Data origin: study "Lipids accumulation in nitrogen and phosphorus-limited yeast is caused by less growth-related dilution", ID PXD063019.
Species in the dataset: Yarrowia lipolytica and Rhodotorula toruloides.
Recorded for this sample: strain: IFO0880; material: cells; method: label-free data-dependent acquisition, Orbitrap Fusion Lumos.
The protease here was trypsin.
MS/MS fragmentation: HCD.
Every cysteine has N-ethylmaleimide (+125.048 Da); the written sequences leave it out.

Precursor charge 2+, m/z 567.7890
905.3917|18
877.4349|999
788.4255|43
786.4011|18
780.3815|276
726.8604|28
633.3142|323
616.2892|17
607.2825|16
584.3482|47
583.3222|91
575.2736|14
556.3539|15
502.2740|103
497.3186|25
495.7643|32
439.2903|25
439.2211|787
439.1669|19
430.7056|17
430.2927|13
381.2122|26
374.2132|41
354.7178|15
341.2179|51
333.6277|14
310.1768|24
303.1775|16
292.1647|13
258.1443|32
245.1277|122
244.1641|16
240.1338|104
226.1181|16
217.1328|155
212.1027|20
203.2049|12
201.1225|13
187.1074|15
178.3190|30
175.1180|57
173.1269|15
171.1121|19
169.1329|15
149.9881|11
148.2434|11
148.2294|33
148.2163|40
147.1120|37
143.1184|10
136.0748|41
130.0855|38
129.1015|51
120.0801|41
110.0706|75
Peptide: GSIPFMQAQR
P(correct): 99%
Modifications: none; Elemental formula: C49H79N15O14S; Error: -1.5 ppm; Explained intensity: 76%; Bonds covered: 8 of 9; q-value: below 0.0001; Precursor neutral mass: 1133.563 Da; Peptide ends: one end was not made by the enzyme; Order not fixed by the main ion series: G1-S2
Identified fragments: 175.12 -> y1+ | 303.18 -> y2+ | 374.21 -> y3+ | 780.38 -> y6+ | 877.43 -> y7+ | 439.22 -> y7++ | 495.76 -> y8++ | 258.14 -> b3+ | 502.27 -> b5+ | 633.31 -> b6+ | 616.29 -> y5-NH3+ | 430.71 -> y7-NH3++ | 240.13 -> b3-H2O+ | 173.13 -> internal SI-CO | 201.12 -> internal SI | 217.13 -> internal PF-CO | 245.13 -> internal PF | 120.08 -> immonium F